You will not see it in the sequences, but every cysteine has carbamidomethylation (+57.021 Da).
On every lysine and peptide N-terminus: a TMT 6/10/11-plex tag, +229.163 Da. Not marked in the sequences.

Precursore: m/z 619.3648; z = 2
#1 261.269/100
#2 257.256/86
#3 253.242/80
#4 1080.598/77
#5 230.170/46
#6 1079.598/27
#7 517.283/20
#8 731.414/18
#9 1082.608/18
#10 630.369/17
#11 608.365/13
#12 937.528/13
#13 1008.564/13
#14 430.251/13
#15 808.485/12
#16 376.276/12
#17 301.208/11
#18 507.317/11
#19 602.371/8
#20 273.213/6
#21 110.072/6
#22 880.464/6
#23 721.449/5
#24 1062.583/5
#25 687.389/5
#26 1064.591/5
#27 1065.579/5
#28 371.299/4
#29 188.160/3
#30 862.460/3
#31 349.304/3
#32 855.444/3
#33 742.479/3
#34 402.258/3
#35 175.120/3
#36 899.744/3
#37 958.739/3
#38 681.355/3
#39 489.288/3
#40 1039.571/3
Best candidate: AESLTMK (0.99)
Molecular formula: C48[13C]8H98N10[15N]2O16S | Monoisotopic mass: 1236.7154 Da | Precursor mass error: -0.2 ppm | Matched intensity: 32% | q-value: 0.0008 | Protein: H15 domain-containing protein (MGAL_10B093804, A0A8B6DHD7) | Organism: Mytilus galloprovincialis | Order not shown by the fragments: none
Peak identities:
- 376.276: y1
- 507.317: y2
- 608.365: y3
- 721.449: y4
- 808.485: y5
- 937.528: y6
- 301.208: b1
- 430.251: b2
- 517.283: b3
- 630.369: b4
- 731.414: b5
- 862.460: b6
- 273.213: a1
- 402.258: a2
- 489.288: a3
- 602.371: a4
- 230.170: whole tag

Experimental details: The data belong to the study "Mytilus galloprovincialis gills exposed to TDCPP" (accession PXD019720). The sample was obtained from Mytilus galloprovincialis. enzyme=trypsin. These spectra were measured on LTQ Orbitrap Elite.